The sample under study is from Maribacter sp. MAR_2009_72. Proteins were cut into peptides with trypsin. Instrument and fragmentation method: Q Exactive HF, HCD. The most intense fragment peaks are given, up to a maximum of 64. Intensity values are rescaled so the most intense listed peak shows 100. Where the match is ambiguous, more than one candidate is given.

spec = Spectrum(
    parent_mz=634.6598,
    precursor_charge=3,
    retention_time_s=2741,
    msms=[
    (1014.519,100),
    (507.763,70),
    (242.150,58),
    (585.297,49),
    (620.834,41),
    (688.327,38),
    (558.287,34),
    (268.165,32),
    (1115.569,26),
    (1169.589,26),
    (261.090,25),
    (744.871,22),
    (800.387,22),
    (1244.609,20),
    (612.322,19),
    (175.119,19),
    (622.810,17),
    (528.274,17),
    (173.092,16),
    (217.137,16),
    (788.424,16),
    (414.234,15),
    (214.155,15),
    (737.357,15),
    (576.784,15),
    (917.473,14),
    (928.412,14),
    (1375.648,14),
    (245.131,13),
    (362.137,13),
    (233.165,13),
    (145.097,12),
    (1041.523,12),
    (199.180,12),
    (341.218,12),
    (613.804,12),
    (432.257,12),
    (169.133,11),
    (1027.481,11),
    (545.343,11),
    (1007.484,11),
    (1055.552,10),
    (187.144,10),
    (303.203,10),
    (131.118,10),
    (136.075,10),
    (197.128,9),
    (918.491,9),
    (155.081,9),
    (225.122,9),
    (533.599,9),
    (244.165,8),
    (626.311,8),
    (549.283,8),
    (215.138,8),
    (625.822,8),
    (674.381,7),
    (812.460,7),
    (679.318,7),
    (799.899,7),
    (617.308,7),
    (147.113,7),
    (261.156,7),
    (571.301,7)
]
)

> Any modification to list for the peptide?
Negative.

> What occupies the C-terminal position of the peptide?
Arginine (R).

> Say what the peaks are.
175.119 -> y1, 432.257 -> y3, 545.343 -> y4, 674.381 -> y5, 788.424 -> y6, 917.473 -> y7, 1014.519 -> y8, 507.763 -> y8²⁺, 1115.569 -> y9, 558.287 -> y9²⁺, 1244.609 -> y10, 622.810 -> y10²⁺, 1375.648 -> y11, 688.327 -> y11²⁺, 744.871 -> y12²⁺, 173.092 -> b2, 414.234 -> b4, 549.283 -> y9-H2O²⁺, 613.804 -> y10-H2O²⁺, 679.318 -> y11-H2O²⁺, 800.387 -> y13-NH3²⁺, 155.081 -> b2-H2O, 268.165 -> b3-H2O, 145.097 -> a2, 187.144 -> int(TL-CO), 197.128 -> int(TL-H2O), 214.155 -> int(LQ-CO), 215.138 -> int(TL), 217.137 -> int(IM-CO), 242.150 -> int(LQ), 245.131 -> int(IM), 261.090 -> int(ME), 362.137 -> int(MET)

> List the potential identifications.
ATLQIMETPENEIKER
Certainty: 99%

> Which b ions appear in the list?
b2 and b4.

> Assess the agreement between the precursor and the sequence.
The error is +0.6 ppm, given a calculated m/z of 634.6594.